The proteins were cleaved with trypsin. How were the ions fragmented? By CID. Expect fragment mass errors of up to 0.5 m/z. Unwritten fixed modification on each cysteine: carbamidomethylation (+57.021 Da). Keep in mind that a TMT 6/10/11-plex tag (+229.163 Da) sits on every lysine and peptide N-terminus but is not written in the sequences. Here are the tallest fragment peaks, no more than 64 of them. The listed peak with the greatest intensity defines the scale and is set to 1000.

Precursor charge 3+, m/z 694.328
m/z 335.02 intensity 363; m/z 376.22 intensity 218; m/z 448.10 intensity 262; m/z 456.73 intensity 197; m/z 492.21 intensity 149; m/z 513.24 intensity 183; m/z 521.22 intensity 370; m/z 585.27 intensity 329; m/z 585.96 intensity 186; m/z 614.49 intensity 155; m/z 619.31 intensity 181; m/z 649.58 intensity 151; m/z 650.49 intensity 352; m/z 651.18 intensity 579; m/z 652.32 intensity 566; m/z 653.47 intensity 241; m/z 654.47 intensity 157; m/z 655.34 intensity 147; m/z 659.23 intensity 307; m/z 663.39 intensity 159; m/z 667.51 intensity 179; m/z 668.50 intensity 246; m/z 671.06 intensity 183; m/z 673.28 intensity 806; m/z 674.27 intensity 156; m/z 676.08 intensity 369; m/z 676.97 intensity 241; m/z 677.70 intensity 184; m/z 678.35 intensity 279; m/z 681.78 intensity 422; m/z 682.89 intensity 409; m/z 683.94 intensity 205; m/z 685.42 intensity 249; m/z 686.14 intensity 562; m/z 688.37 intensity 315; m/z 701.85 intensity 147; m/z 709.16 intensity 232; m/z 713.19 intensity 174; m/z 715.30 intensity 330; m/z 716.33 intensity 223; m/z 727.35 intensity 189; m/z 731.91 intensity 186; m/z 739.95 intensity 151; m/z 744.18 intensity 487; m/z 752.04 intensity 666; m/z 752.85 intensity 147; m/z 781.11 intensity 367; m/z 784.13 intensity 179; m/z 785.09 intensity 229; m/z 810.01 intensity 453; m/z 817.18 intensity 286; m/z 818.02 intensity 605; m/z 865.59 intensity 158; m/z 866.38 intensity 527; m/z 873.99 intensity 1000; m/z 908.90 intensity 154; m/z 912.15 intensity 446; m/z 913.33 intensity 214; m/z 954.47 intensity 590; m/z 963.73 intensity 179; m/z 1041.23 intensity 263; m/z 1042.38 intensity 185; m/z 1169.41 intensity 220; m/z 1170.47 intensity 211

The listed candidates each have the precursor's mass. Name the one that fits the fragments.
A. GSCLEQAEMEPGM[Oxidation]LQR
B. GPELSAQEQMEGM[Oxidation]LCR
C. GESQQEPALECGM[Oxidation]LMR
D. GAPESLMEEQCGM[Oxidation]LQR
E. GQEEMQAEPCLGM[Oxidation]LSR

Option B, GPELSAQEQMEGM[Oxidation]LCR.

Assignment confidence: confident, 99%
Labelled peaks: b14^2 = 873.99, b10^2 = 651.18, b12^2 = 744.18, y7 = 912.15, b8^2 = 521.22, y6 = 781.11, y2 = 335.02, b11^2 = 715.30, y9^2 or b9^2 = 585.27, parent-H2O^3 = 688.37, b13^2 = 817.18, b8 = 1041.23, y3 = 448.10, y13^2 = 785.09, b9 or y9 = 1169.41, y7+i = 913.33, y7^2 or b7^2 = 456.73, b8+i = 1042.38, b3 = 513.24, b6 = 784.13, b5 = 713.19, y10^2 = 649.58